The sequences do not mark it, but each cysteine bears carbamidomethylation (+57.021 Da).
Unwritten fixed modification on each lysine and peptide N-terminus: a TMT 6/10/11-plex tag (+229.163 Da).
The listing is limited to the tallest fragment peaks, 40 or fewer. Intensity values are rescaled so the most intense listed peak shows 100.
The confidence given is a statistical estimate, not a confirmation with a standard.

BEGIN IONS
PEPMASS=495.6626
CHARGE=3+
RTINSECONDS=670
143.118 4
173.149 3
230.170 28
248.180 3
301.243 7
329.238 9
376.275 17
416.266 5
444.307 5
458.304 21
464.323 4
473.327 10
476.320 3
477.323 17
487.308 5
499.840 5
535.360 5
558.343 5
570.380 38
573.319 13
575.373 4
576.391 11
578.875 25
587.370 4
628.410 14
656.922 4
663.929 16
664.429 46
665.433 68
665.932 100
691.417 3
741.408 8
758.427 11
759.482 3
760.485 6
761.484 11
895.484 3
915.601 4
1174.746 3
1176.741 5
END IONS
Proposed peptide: VSAAKPPK (almost certain, 99%)
Chemical formula: C60[13C]12H124N13[15N]3O16; Calculated mass: 1483.9695 Da; Mass error: -2.4 ppm; Cleavages seen: 7 of 7; Protein's organism: Chaetomium thermophilum; Precursor neutral mass: 1483.966 Da; Stretches of unproven order: none
Peak labels:
- 230.17: tag ion
- 301.24: a(1)
- 329.24: b(1)
- 376.28: y(1)
- 416.27: b(2)
- 458.30: b(5)^2+
- 464.32: y(4)^2+
- 473.33: y(2)
- 487.31: b(3)
- 499.84: y(5)^2+
- 535.36: y(6)^2+
- 558.34: b(4)
- 570.38: y(3)
- 578.88: y(7)^2+
- 587.37: internal SAAK
- 915.60: b(5)

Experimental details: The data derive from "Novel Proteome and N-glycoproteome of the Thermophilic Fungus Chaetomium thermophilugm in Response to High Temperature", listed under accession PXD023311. Material from Thermochaetoides thermophila was analysed. Experimental condition: strain: CGMCC 3.17990; material: mycelium; medium: CCM medium; time: 3 days growth; temperature: 30, 50 and 55 °C mixed in one TMT set; fraction: 9. The digestion used trypsin. Acquired on Q Exactive Plus with HCD.